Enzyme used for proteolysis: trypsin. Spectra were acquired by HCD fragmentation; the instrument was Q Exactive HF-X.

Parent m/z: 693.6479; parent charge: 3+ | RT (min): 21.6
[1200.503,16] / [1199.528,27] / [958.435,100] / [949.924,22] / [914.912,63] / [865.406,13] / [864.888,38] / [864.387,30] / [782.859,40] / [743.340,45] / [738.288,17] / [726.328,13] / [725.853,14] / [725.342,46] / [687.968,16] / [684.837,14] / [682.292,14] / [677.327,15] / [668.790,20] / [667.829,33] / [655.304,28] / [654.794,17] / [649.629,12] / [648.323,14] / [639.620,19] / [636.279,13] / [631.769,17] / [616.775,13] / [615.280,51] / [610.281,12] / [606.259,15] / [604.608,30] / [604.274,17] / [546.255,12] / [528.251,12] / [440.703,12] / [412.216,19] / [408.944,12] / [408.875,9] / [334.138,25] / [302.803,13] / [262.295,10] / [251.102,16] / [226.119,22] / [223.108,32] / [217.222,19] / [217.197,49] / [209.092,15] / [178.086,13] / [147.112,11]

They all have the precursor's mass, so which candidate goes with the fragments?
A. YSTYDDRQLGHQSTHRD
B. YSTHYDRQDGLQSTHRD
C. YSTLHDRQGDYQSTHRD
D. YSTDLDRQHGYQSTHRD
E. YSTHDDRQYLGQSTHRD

Choice A (YSTYDDRQLGHQSTHRD).

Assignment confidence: 0.99
Peak annotations: 958.435 is y16++ | 914.912 is y15++ | 615.280 is y5 | 725.342 is y12++ | 743.340 is y6 | 782.859 is y13++ | 864.888 is y14++ isotope | 667.829 is y11++ | 223.108 is a2 | 864.387 is y14++ | 1199.528 is b10 | 334.138 is b3-H2O | 949.924 is y16-NH3++ | 668.790 is b11++ | 687.968 is precursor-NH3+++ | 251.102 is b2 | 610.281 is y15+++ | 440.703 is y7++ | 528.251 is y4